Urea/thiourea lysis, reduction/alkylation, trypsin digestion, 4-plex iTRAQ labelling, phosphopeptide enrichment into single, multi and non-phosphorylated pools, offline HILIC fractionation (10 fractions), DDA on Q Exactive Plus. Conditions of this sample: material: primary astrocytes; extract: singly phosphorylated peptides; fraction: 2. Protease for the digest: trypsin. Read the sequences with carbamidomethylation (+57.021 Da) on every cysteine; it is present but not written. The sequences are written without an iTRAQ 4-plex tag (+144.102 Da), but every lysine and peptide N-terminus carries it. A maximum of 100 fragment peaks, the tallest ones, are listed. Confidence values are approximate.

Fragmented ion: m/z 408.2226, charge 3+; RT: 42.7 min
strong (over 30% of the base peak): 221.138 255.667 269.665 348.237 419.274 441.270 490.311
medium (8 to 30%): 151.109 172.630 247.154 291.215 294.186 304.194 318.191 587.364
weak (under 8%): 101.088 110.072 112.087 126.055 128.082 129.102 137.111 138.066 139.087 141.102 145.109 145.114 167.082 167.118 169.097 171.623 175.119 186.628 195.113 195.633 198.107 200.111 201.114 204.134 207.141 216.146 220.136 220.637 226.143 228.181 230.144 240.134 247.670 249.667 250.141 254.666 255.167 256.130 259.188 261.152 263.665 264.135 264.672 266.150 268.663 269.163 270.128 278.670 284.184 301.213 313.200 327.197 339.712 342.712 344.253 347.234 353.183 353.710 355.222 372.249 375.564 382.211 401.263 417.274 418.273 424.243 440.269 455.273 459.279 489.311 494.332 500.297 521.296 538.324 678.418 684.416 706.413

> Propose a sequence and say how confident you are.
RAS[Phospho]PPAAGK
How sure: 0.99

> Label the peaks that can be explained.
y_1 (291.215) | y_2 (348.237) | y_3 (419.274) | y_4 (490.311) | y_5 (587.364) | y_5^2 (294.186) | y_6 (684.416) | y_6^2 (342.712) | b_1 (301.213) | b_1^2 (151.109) | b_2 (372.249) | b_2^2 (186.628) | b_3^2 (270.128) | y_3-H2O (401.263) | b_2-NH3 (355.222) | b_3-H3PO4 (441.270) | b_3-H3PO4^2 (221.138) | b_4-H3PO4 (538.324) | b_4-H3PO4^2 (269.665) | b_5-H3PO4^2 (318.191) | b_6-H3PO4 (706.413) | b_6-H3PO4^2 (353.710) | a_2 (344.253) | prec-H3PO4^3 (375.564) | PA-CO internal (141.102) | PP-CO internal (167.118) | PA internal (169.097) | PP internal (195.113) | PAA internal (240.134) | PPA internal (266.150) | imm. R-NH3 (112.087) | intact tag (145.109)

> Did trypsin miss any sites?
After R1; 1 in total.

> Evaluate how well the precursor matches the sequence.
That is an error of -1.2 ppm, since the calculated m/z is 408.2231.